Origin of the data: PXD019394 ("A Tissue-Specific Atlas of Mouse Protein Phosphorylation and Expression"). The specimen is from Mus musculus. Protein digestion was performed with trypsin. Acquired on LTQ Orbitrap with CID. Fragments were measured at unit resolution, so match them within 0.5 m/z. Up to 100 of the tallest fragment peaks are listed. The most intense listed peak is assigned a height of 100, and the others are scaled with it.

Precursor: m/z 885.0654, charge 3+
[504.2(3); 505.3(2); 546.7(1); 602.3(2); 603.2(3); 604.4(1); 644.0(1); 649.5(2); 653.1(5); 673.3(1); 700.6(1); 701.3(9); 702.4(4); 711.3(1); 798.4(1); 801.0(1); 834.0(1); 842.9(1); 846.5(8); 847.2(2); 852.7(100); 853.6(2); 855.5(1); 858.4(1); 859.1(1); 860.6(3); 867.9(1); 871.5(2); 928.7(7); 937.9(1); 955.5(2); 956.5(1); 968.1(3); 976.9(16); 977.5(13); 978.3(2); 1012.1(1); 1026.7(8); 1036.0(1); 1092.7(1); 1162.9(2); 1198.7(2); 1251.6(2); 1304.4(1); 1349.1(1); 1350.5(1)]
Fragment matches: 653.1 [y11++] | 928.7 [y16++] | 976.9 [y17++] | 1026.7 [y18++] | 701.3 [b5] | 968.1 [y17-H2O++] | 504.2 [b4-H3PO4] | 603.2 [b5-H3PO4] | 1251.6 [b11-H3PO4] | 852.7 [parent-H3PO4+++] | 604.4 [b5-H3PO4 M+1] | 702.4 [b5 M+1]
Match: RS(ph)YDVPPPPMEPDHPFYSNISK [very likely, 90%]
Elemental formula: C117H170N29O38PS
Precursor error: +0.9 ppm
Intensity explained: 70%